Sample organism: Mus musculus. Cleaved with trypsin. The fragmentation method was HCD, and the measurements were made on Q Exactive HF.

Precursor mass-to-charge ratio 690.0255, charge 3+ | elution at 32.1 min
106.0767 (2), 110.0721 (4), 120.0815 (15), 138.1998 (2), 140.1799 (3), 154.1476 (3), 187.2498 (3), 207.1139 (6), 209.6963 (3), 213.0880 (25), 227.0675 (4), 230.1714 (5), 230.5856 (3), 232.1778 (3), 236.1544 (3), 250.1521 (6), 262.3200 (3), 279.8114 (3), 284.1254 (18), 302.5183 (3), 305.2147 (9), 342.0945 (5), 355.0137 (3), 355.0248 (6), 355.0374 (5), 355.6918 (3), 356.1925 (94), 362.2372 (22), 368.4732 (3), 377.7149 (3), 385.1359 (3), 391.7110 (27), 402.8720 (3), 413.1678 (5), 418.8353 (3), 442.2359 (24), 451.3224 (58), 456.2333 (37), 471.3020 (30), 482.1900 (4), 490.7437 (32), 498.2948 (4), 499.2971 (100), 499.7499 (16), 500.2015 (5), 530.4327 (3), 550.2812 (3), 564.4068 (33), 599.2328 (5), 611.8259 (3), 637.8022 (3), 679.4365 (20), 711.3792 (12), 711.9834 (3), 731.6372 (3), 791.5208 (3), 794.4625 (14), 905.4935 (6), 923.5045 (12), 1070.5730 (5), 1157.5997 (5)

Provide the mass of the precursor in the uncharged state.
Subtract 1.00728 from the m/z and multiply the result by 3: 2067.055 Da.

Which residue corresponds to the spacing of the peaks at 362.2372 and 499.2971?
Gap: 137.0599 | Match: histidine (H) | Residue mass: 137.0589

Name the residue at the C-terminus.
Lysine, K.

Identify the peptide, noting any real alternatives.
(tmtpro)-GHPDAESFEDDLK(tmtpro)
Confidence in the match: 99%

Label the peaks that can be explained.
ion	m/z
b2	499.2971
b4(2+)	356.1925
y1	451.3224
b6(2+)	456.2333
y2	564.4068
b7-H2O(2+)	490.7437
a2	471.3020
b5(2+)	391.7110
int(PD)	213.0880
b1	362.2372
y3	679.4365
int(PDA)	284.1254
b7(2+)	499.7499
F immonium	120.0815
y4	794.4625
y5	923.5045
b4	711.3792
cleaved tag	305.2147
y5-H2O	905.4935
b2(2+)	250.1521
y6	1070.5730
int(PDAE)	413.1678
int(PDAES)	500.2015
y7	1157.5997
H immonium	110.0721
b9(2+)	637.8022

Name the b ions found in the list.
b1, b2, b4, b5, b6, b7 and b9.

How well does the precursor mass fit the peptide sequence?
Calculated m/z 690.0208 implies an error of +6.8 ppm.